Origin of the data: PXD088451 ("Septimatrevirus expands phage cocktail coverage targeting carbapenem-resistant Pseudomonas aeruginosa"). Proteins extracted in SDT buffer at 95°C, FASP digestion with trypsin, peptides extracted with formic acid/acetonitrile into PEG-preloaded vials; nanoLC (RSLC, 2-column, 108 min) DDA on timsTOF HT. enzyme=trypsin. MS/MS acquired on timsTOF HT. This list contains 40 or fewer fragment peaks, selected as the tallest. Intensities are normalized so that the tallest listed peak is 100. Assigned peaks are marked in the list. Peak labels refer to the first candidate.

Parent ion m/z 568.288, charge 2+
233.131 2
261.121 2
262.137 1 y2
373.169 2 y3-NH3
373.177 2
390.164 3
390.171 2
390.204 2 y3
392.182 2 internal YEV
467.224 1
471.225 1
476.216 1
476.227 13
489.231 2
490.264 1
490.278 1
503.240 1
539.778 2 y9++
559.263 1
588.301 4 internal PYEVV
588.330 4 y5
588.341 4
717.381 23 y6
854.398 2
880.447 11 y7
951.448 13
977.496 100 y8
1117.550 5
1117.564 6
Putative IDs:
- GTPYEVVQDK (near certain)
Modifications: none
Elemental formula: C50H78N12O18
Matched intensity: 71%
Neutral mass: 1134.561 Da
Termini: one end was not made by the enzyme
Residues the ladder does not order: D9-K10